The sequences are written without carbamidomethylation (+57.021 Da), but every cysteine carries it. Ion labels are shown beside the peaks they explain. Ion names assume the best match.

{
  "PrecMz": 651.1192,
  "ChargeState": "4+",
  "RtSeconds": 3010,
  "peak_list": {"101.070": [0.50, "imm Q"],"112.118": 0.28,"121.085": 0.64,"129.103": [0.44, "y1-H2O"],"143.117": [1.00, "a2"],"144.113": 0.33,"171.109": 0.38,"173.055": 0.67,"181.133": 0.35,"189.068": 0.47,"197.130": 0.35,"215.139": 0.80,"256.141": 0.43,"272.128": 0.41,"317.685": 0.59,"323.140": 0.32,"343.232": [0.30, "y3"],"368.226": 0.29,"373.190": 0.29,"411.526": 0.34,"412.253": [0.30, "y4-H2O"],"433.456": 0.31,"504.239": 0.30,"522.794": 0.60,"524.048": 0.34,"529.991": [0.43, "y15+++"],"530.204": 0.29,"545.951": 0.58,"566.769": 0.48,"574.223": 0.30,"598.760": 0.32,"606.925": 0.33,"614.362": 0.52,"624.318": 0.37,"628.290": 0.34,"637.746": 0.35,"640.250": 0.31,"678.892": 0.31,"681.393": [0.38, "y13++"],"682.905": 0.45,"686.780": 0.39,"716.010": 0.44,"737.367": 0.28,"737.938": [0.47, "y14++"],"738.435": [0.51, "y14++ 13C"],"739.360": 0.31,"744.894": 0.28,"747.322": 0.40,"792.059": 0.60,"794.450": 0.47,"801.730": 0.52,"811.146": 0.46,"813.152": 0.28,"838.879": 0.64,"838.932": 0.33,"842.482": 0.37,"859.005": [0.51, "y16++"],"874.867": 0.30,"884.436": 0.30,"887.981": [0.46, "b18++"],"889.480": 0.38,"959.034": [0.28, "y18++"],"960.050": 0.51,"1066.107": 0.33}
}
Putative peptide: AVLGMAAAAEELLGQHLVQGVISVPK (prob. 0.90)
Elemental formula: C116H197N31O34S
Calculated monoisotopic mass: 2600.4360 Da
Precursor mass error: +4.5 ppm
Bond coverage: 7 of 25
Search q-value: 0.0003

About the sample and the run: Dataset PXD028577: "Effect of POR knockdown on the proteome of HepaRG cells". Sample species: Homo sapiens. Recorded for this sample: strain: HepaRG; material: differentiated HepaRG cells; genotype: vector control. Protease: trypsin. Spectra from 6550 iFunnel Q-TOF LC/MS.